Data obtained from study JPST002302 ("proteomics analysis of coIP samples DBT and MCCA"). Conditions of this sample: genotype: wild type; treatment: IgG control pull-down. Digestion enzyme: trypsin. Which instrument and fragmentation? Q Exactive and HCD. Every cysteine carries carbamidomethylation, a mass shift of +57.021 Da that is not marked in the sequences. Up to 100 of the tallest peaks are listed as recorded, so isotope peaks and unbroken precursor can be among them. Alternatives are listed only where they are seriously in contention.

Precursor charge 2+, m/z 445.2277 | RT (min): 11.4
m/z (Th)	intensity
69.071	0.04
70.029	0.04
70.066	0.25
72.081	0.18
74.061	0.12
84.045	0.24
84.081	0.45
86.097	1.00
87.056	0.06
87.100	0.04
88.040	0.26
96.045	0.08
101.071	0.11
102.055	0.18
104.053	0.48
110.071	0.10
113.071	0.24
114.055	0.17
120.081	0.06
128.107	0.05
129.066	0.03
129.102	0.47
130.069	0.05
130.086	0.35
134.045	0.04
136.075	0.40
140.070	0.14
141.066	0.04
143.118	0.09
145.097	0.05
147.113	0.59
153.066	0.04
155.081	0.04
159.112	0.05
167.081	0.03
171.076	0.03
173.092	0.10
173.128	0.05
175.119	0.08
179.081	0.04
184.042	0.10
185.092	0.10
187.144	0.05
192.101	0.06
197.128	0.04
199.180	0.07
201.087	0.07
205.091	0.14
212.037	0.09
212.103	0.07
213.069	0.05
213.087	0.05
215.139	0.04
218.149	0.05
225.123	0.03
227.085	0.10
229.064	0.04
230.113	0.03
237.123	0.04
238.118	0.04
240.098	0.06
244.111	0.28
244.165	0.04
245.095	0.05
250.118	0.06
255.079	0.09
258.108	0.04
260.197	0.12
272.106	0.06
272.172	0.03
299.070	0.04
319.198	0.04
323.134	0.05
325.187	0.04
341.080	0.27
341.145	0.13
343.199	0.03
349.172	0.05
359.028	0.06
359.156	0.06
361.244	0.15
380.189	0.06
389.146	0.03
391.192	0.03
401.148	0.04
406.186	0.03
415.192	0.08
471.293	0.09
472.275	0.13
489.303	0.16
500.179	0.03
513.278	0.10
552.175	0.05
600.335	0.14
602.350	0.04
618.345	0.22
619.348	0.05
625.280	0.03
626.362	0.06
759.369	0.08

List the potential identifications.
(+26)-NMEQTIK, fairly high

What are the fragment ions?
74.061,immonium T
84.045,immonium E-H2O
84.081,immonium K-NH3
86.097,immonium L/I
87.056,immonium N
87.100,immonium L/I 13C
101.071,immonium Q
102.055,immonium E
104.053,immonium M
113.071,a(1)+
129.102,y(1)-H2O+
130.086,y(1)-NH3+
141.066,b(1)+
147.113,y(1)+
244.111,a(2)+
255.079,b(2)-NH3+
260.197,y(2)+
272.106,b(2)+
325.187,int(QTI-H2O)
341.145,int(EQT-H2O)
343.199,int(QTI)
359.156,int(EQT)
361.244,y(3)+
389.146,int(MEQ)
401.148,b(3)+
471.293,y(4)-H2O+
472.275,y(4)-NH3+
489.303,y(4)+
600.335,y(5)-H2O+
618.345,y(5)+
619.348,y(5)+ 13C